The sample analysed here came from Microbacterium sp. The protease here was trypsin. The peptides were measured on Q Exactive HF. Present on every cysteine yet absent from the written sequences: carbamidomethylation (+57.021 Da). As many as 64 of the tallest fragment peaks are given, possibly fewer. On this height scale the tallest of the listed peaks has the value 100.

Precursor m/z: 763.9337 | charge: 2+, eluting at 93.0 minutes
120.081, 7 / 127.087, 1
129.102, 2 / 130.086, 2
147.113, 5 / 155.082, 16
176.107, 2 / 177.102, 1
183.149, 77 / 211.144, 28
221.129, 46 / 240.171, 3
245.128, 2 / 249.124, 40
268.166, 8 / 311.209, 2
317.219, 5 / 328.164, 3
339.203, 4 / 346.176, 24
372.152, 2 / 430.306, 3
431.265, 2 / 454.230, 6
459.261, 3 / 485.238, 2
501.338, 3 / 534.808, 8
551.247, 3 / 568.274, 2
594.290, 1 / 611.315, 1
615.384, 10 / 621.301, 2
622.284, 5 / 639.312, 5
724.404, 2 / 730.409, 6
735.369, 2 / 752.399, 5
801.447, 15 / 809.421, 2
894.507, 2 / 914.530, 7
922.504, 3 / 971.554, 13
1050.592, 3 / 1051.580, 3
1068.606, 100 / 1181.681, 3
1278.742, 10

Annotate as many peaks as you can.
Imm-F at 120.081, int(PG-CO) at 127.087, y_1-H2O at 129.102, y_1-NH3 at 130.086, y_1 at 147.113, int(PG) at 155.082, int(PI-CO) at 183.149, int(PI) at 211.144, a_2 at 221.129, int(FP) at 245.128, b_2 at 249.124, int(IPG) at 268.166, y_3 at 317.219, b_3-H2O at 328.164, int(PGIA) at 339.203, b_3 at 346.176, int(ADNA) at 372.152, y_4 at 430.306, a_4 at 431.265, int(PGIAD) at 454.230, b_4 at 459.261, y_5 at 501.338, y_11 2+ at 534.808, int(PGIADN) at 568.274, y_6 at 615.384, y_7 at 730.409, y_8 at 801.447, y_9 at 914.530, y_10 at 971.554, y_11-H2O at 1050.592, y_11-NH3 at 1051.580, y_11 at 1068.606, y_12 at 1181.681, y_13 at 1278.742

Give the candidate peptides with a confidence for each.
1) TFPIPGIADNAIGLK (99%)

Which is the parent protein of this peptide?
Dehydrogenase (MTE01_21680, A0A4Y3QNI4, Microbacterium testaceum), residues 119 to 133 (shared; other genes: 5).

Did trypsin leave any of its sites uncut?
Zero.

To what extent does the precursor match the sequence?
Calculated m/z: 763.9325; error: +1.6 ppm.